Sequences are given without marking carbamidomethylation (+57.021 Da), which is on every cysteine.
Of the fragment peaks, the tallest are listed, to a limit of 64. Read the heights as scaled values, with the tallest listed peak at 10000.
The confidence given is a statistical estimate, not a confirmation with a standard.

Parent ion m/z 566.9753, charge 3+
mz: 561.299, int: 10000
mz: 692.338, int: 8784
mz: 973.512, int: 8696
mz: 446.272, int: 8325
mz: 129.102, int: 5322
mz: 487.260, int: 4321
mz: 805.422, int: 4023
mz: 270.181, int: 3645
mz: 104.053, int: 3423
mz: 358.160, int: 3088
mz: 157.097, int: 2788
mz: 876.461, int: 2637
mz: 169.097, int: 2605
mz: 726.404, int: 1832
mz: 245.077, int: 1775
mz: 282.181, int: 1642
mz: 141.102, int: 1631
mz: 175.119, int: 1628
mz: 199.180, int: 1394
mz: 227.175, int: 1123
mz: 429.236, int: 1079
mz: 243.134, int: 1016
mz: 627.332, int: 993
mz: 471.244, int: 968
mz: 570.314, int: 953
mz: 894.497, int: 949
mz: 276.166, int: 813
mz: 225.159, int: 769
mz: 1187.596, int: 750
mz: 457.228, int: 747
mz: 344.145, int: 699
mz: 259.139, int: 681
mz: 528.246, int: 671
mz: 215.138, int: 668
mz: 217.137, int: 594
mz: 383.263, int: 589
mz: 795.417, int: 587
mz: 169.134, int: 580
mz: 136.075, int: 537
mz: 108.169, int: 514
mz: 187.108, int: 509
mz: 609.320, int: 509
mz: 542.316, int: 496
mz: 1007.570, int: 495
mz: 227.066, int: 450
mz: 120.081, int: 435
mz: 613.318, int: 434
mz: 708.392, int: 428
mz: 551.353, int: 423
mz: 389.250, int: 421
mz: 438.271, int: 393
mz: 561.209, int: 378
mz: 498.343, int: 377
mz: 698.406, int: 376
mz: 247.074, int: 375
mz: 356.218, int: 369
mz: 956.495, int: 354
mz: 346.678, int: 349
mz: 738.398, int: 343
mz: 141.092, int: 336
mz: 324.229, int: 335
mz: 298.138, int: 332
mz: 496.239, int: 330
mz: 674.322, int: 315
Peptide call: GVLLEDVPALMDGLTR (0.99)
PTMs: none; Molecular formula: C74H127N19O24S; Calculated monoisotopic mass: 1697.9022 Da; Mass error: +1.1 ppm; Bonds covered: 13 of 15; Protein's organism: Marchantia polymorpha; Order not shown by the fragments: G1-V2, E5-D6
Labelled peaks:
mz: 561.299, int: 10000 y5
mz: 692.338, int: 8784 y6
mz: 973.512, int: 8696 y9
mz: 446.272, int: 8325 y4
mz: 129.102, int: 5322 a2
mz: 487.260, int: 4321 y9++
mz: 805.422, int: 4023 y7
mz: 270.181, int: 3645 b3
mz: 104.053, int: 3423 imm M
mz: 358.160, int: 3088 LED internal
mz: 157.097, int: 2788 b2
mz: 876.461, int: 2637 y8
mz: 169.097, int: 2605 PA internal
mz: 726.404, int: 1832 b7
mz: 245.077, int: 1775 ED internal
mz: 282.181, int: 1642 PAL internal
mz: 141.102, int: 1631 PA-CO internal
mz: 175.119, int: 1628 y1
mz: 199.180, int: 1394 LL-CO internal
mz: 227.175, int: 1123 LL internal
mz: 429.236, int: 1079 n/a
mz: 243.134, int: 1016 LE internal
mz: 627.332, int: 993 b6
mz: 471.244, int: 968 LLED internal
mz: 570.314, int: 953 n/a
mz: 894.497, int: 949 b9
mz: 276.166, int: 813 y2
mz: 225.159, int: 769 n/a
mz: 1187.596, int: 750 n/a
mz: 457.228, int: 747 LEDV internal
mz: 344.145, int: 699 EDV internal
mz: 259.139, int: 681 y2-NH3
mz: 528.246, int: 671 PALMD internal
mz: 215.138, int: 668 LT internal
mz: 217.137, int: 594 n/a
mz: 383.263, int: 589 b4
mz: 795.417, int: 587 n/a
mz: 169.134, int: 580 n/a
mz: 136.075, int: 537 n/a
mz: 108.169, int: 514 n/a
mz: 187.108, int: 509 n/a
mz: 609.320, int: 509 b6-H2O
mz: 542.316, int: 496 n/a
mz: 1007.570, int: 495 b10
mz: 227.066, int: 450 ED-H2O internal
mz: 120.081, int: 435 n/a
mz: 613.318, int: 434 n/a
mz: 708.392, int: 428 b7-H2O
mz: 551.353, int: 423 n/a
mz: 389.250, int: 421 y3
mz: 438.271, int: 393 n/a
mz: 561.209, int: 378 n/a
mz: 498.343, int: 377 n/a
mz: 698.406, int: 376 a7
mz: 247.074, int: 375 MD internal
mz: 356.218, int: 369 LLE internal
mz: 956.495, int: 354 y9-NH3
mz: 346.678, int: 349 n/a
mz: 738.398, int: 343 n/a
mz: 141.092, int: 336 n/a
mz: 324.229, int: 335 n/a
mz: 298.138, int: 332 n/a
mz: 496.239, int: 330 n/a
mz: 674.322, int: 315 y6-H2O

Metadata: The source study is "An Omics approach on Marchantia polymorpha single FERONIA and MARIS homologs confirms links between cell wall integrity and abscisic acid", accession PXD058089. The sample analysed here came from Marchantia polymorpha. Conditions of this sample: run type: fraction series; material: thallus with rhizoids; pooled conditions: Tak-1, Tak-2, Mpfer-1, Mpmri-1; extract: strong cation exchange fractionation; fraction: SCX fraction 8. enzyme=trypsin. For these measurements the instrument was Q Exactive Plus and fragmentation was done by HCD.